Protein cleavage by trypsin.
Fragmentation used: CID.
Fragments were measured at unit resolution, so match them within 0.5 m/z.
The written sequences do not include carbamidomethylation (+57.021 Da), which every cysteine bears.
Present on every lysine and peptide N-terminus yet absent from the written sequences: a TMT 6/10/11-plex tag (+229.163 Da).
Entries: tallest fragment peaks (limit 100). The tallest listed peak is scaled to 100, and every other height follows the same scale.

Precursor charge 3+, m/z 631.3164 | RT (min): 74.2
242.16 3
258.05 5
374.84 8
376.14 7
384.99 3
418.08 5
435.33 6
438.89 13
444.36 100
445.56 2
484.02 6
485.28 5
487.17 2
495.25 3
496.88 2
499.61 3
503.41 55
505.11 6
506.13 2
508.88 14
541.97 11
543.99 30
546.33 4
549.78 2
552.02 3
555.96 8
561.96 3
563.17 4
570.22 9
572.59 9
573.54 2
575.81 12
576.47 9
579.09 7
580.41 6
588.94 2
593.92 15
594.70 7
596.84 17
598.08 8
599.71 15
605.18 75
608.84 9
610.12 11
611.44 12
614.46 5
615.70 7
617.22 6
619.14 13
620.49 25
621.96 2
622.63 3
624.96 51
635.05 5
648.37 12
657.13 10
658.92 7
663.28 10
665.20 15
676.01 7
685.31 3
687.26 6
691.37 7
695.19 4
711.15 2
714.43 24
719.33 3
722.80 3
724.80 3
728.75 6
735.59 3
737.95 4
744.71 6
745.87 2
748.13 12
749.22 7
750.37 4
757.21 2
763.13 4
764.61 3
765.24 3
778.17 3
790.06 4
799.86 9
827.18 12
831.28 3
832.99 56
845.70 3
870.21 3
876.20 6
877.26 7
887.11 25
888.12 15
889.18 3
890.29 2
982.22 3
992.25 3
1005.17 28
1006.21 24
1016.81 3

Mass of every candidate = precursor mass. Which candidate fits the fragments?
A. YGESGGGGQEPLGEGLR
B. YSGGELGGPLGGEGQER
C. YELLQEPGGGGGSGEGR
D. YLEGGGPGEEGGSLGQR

It is C, YELLQEPGGGGGSGEGR.

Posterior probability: 0.99
Peaks accounted for:
418.08	y4
444.36	y11²⁺
508.88	y12²⁺
543.99	y6-H2O
561.96	y6
572.59	y13²⁺
599.71	b9-H2O²⁺
608.84	b9²⁺
619.14	y7
624.96	precursor-H2O³⁺
635.05	b3
676.01	y8
748.13	b4
790.06	y10
876.20	b5
887.11	y11
888.12	y11 iso1
1005.17	b6